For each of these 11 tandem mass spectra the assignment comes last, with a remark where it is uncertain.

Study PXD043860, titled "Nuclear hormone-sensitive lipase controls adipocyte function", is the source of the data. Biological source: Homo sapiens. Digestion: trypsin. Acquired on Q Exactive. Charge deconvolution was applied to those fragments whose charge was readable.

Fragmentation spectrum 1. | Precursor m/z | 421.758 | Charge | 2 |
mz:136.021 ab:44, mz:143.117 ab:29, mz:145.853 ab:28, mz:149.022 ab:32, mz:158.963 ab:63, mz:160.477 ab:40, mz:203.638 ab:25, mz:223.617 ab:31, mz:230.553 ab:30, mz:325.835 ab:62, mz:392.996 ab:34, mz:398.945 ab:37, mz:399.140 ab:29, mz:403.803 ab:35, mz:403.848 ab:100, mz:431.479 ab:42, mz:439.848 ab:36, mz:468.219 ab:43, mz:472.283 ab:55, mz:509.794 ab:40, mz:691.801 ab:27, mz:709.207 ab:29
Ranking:
- LEKTVPR | 0.60
- something unlisted | 0.40
Peak assignments:
472.28	b4+

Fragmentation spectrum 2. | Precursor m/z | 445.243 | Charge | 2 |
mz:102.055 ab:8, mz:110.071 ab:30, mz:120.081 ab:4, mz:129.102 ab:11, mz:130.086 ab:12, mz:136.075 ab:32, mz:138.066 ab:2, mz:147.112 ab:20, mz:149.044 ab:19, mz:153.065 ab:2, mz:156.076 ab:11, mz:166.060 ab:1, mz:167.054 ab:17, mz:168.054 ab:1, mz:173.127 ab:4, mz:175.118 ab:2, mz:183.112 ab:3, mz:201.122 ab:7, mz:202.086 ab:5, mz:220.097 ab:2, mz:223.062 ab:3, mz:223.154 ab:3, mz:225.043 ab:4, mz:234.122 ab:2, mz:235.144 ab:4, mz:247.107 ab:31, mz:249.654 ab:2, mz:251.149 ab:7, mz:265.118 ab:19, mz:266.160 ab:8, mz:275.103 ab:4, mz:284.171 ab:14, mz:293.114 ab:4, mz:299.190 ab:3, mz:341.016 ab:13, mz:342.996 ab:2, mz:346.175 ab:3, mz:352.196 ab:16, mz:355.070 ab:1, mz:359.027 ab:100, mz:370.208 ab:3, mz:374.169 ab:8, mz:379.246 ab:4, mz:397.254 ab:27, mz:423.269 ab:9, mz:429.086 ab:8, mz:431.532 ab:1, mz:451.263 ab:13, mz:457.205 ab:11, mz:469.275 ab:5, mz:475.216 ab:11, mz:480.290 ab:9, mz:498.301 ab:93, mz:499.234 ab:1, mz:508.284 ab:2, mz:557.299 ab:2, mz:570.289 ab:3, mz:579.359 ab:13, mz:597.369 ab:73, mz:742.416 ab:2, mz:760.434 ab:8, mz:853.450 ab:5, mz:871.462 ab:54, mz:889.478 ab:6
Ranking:
- EYVTLHK | 0.99
Peak assignments:
102.06	a1+
110.07	H immonium
129.10	y1-H2O+
130.09	y1-NH3+
136.08	Y immonium
147.11	y1+
173.13	internal-VT-CO
183.11	internal-VT-H2O
201.12	internal-VT
223.15	internal-LH-CO
249.65	y4++
251.15	internal-LH
265.12	a2+
266.16	y2-H2O+
275.10	b2-H2O+
284.17	y2+
293.11	b2+
299.19	y5++
352.20	internal-TLH
374.17	b3-H2O+
379.25	y3-H2O+
397.25	y3+
451.26	internal-VTLH
475.22	b4-H2O+
480.29	y4-H2O+
498.30	y4+
579.36	y5-H2O+
597.37	y5+
742.42	y6-H2O+
760.43	y6+
889.48	parent+

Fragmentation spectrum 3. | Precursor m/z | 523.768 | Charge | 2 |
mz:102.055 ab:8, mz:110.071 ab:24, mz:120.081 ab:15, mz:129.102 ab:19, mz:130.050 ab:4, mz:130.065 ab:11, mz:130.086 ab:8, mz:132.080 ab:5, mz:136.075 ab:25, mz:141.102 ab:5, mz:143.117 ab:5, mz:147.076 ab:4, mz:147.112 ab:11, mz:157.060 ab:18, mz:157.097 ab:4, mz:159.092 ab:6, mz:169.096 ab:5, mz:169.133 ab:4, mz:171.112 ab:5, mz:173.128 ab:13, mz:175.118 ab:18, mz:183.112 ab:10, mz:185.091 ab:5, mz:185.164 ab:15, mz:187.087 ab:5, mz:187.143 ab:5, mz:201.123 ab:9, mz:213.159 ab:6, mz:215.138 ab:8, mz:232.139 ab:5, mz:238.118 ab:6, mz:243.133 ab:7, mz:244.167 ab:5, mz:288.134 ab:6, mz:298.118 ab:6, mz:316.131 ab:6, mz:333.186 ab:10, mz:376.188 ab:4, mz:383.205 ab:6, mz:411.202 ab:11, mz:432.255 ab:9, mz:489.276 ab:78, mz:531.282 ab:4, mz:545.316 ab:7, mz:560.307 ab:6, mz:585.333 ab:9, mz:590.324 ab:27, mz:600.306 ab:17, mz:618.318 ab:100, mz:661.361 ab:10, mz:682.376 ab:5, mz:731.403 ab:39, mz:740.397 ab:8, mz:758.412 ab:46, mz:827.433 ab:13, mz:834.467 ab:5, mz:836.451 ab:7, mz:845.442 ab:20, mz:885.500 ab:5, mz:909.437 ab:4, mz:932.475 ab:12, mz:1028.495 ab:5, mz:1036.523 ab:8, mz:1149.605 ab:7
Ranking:
- EWIEGVTGR | 0.99
Peak assignments:
102.06	a1+
159.09	W immonium
175.12	y1+
232.14	y2+
288.13	a2+
298.12	b2-H2O+
316.13	b2+
333.19	y3+
411.20	b3-H2O+
432.26	y4+
489.28	y5+
600.31	y6-H2O+
618.32	y6+
731.40	y7+

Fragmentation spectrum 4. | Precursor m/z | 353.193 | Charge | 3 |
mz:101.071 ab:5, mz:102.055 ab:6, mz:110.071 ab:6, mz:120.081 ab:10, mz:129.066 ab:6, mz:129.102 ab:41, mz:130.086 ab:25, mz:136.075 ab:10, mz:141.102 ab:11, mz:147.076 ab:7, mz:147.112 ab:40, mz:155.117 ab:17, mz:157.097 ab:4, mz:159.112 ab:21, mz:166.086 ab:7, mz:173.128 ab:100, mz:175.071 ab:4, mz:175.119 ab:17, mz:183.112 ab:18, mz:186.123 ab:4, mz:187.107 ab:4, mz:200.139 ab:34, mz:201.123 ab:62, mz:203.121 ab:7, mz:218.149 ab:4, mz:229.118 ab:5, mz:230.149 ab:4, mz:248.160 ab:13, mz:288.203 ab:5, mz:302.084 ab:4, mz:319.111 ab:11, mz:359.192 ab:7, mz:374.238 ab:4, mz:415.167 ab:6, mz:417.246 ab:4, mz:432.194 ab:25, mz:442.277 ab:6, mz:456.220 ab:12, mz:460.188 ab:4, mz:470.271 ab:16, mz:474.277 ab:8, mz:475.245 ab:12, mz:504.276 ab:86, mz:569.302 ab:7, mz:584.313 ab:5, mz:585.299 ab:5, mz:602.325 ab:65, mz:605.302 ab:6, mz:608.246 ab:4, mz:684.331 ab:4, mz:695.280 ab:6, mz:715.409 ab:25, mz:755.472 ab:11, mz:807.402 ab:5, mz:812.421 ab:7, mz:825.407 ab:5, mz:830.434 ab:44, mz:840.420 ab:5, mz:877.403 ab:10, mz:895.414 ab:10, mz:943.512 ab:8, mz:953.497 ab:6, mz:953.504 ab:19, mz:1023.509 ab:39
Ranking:
- NLDISRPDK | 0.99
Peak assignments:
129.10	y1-H2O+
130.09	y1-NH3+
147.11	y1+
200.14	a2+
359.19	y3+
456.22	internal-SRPD
584.31	y5-H2O+
585.30	y5-NH3+
602.33	y5+
715.41	y6+
812.42	y7-H2O+
830.43	y7+
943.51	y8+

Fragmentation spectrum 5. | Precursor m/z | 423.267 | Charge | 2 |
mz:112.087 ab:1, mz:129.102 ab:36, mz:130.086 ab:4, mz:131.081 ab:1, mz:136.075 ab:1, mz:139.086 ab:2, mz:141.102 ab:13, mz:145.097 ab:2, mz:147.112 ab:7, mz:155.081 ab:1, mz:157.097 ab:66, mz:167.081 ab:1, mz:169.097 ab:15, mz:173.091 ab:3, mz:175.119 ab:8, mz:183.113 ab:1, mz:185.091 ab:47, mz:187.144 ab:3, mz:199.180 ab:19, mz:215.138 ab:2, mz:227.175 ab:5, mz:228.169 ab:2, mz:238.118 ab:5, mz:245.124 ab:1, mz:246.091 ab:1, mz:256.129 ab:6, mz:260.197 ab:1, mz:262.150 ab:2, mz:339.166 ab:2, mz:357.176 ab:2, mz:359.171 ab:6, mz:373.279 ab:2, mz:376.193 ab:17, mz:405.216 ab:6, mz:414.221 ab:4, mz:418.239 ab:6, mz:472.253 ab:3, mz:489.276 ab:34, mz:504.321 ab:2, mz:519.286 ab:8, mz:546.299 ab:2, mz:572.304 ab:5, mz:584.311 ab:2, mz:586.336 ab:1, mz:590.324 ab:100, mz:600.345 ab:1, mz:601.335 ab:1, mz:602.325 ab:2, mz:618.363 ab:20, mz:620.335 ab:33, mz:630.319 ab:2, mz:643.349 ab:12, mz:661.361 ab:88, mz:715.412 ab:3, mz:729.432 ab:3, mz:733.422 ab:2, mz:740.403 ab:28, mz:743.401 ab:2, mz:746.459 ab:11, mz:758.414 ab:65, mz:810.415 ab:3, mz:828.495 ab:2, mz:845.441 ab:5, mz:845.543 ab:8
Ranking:
- VKNMLLK | 0.90
Peak assignments:
129.10	y1-H2O+
130.09	y1-NH3+
147.11	y1+
228.17	b2+
260.20	y2+
373.28	y3+
504.32	y4+
586.34	b5+
601.34	y5-NH3+
618.36	y5+
729.43	y6-NH3+
746.46	y6+

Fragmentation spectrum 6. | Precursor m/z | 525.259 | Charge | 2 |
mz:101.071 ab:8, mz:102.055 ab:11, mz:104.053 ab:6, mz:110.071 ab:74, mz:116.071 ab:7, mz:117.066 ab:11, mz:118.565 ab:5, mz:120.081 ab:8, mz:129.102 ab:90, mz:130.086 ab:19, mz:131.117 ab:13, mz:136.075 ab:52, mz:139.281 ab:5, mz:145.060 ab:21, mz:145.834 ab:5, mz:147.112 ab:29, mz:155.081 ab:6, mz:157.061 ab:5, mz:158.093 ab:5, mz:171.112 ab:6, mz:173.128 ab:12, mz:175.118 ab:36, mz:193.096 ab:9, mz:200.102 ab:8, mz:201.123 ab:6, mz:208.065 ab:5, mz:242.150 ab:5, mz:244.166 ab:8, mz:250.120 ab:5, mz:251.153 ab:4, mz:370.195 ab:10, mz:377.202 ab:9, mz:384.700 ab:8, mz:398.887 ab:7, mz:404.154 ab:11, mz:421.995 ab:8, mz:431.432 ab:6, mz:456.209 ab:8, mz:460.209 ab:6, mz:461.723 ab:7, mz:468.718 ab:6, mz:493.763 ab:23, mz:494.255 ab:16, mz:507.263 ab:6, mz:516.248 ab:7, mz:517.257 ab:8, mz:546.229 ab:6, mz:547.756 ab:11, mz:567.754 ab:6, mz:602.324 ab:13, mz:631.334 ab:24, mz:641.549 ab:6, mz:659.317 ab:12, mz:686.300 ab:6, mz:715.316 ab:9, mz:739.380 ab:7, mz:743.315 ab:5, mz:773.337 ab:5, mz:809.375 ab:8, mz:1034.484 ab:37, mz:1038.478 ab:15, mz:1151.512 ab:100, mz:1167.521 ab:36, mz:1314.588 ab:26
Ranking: no confident match

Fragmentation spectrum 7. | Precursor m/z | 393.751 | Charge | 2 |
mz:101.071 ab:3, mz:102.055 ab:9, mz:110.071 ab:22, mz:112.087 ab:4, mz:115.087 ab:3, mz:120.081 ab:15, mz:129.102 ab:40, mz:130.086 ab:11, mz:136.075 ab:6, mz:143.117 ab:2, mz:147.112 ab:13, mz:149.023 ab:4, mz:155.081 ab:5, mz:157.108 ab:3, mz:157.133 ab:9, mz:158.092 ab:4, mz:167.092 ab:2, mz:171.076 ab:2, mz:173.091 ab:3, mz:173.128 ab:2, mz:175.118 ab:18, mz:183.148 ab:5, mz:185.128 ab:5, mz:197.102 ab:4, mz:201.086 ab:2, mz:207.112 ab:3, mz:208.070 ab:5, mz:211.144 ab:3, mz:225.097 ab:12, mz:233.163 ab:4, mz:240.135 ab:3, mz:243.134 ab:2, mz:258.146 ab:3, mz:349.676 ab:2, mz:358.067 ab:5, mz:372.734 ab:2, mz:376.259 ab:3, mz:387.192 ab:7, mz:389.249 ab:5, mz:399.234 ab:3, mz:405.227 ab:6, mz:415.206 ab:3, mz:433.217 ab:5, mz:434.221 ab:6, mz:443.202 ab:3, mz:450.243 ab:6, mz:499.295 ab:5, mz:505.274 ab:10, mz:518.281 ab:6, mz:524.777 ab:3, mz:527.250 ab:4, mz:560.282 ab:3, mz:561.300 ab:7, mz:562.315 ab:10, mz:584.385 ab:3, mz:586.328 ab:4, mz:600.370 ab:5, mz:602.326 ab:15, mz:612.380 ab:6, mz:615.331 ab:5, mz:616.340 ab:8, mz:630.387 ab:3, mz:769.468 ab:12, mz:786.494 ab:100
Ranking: no confident match

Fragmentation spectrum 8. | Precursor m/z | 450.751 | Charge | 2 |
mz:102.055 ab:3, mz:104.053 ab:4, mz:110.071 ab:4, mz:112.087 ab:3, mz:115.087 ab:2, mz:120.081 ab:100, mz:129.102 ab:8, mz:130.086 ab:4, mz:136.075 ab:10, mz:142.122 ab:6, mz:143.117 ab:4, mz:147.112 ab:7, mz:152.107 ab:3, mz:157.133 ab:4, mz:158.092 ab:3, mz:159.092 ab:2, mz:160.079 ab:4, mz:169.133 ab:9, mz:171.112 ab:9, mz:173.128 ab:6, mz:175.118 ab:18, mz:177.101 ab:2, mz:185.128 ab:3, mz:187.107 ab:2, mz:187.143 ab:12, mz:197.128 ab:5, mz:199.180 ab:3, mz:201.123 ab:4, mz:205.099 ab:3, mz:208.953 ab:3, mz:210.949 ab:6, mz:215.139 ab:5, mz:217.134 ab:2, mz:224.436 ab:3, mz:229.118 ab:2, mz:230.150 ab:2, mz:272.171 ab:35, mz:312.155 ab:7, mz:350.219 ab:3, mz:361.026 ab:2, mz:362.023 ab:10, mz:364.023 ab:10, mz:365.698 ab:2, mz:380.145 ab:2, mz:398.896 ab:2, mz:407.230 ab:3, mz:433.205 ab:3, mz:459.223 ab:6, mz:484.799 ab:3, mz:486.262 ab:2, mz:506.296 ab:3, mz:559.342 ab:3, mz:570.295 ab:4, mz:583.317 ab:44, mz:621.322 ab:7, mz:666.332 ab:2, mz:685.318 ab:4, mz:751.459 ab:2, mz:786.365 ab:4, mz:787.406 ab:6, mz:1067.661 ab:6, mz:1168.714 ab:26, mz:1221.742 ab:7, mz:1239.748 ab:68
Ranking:
- LGFPVDPR | 0.90
Peak assignments:
112.09	R-NH3 immonium
120.08	F immonium
143.12	a2+
158.09	y1-NH3+
169.13	internal-PV-CO
171.11	b2+
175.12	y1+
197.13	internal-PV
272.17	y2+
312.16	internal-PVD
365.70	y6++
459.22	internal-FPVD
486.26	y4+
583.32	y5+
787.41	y7+

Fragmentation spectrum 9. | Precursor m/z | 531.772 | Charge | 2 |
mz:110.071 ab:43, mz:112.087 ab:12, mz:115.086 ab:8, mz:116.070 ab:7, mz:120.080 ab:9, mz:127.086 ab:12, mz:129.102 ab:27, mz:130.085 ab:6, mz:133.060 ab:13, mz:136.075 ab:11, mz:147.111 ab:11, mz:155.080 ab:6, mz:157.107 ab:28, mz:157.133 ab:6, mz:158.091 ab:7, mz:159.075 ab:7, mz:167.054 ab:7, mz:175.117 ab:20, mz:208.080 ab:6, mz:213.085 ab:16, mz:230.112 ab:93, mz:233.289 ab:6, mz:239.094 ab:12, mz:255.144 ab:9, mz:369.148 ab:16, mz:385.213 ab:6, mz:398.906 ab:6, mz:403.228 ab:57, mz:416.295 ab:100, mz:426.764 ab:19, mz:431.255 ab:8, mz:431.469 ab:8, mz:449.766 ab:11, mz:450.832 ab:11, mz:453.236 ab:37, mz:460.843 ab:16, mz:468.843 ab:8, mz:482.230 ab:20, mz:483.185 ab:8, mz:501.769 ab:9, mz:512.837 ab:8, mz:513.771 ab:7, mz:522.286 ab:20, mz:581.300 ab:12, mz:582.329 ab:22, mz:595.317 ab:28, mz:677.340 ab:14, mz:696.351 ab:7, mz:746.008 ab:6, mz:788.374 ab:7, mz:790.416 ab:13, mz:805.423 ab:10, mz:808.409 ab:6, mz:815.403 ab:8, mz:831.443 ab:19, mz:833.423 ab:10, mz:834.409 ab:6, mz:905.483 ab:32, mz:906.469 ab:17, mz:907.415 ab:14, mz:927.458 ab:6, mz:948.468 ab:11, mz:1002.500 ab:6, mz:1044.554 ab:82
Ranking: no confident match

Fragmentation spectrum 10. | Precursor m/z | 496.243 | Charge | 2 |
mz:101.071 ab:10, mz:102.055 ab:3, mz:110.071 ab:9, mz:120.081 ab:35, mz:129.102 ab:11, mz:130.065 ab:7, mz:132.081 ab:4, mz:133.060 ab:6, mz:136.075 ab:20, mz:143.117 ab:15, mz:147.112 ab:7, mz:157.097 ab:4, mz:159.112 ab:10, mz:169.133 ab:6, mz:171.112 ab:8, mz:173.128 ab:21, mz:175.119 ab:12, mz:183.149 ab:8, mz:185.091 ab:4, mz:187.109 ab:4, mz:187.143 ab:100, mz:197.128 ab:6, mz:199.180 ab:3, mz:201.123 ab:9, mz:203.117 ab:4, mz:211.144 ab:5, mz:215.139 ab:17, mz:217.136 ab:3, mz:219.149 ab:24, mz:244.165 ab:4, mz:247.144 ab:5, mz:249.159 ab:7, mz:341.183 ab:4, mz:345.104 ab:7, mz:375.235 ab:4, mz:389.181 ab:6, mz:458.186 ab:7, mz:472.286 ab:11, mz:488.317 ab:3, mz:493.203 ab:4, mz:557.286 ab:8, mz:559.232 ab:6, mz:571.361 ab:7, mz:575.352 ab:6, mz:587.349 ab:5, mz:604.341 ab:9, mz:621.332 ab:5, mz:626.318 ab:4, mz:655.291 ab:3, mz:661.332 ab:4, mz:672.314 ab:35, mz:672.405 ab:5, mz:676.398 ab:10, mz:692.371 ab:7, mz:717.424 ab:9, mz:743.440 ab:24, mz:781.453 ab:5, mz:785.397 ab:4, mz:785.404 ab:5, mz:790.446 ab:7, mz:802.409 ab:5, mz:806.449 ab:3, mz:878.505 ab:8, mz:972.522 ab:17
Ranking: unassigned

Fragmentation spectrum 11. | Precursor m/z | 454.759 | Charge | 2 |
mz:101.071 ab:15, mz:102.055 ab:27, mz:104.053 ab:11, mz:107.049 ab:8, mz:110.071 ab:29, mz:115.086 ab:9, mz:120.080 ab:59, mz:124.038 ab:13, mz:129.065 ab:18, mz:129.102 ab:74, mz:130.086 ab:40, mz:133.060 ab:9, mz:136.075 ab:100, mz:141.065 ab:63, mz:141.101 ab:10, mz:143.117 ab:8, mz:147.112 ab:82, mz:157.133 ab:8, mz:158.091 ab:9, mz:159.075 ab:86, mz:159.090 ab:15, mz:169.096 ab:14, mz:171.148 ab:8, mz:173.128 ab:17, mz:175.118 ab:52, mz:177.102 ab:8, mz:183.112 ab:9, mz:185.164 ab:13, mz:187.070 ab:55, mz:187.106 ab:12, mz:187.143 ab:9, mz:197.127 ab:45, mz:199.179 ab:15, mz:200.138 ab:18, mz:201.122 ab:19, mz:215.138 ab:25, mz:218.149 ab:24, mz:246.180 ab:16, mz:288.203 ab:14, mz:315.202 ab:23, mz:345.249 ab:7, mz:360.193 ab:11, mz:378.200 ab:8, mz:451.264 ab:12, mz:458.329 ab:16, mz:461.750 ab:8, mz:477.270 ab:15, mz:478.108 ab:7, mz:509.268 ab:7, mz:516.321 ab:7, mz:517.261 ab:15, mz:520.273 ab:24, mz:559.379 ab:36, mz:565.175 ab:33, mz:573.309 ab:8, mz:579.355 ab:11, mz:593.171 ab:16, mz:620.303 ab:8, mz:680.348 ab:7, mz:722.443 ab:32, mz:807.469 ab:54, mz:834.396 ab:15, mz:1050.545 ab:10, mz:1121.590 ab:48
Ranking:
- GEYTLVVK | 0.95
Peak assignments:
102.06	E immonium
129.10	y1-H2O+
130.09	y1-NH3+
136.08	Y immonium
147.11	y1+
159.08	a2+
187.07	b2+
246.18	y2+
345.25	y3+
360.19	internal-YTL-H2O
378.20	internal-YTL
458.33	y4+
477.27	internal-YTLV
559.38	y5+
722.44	y6+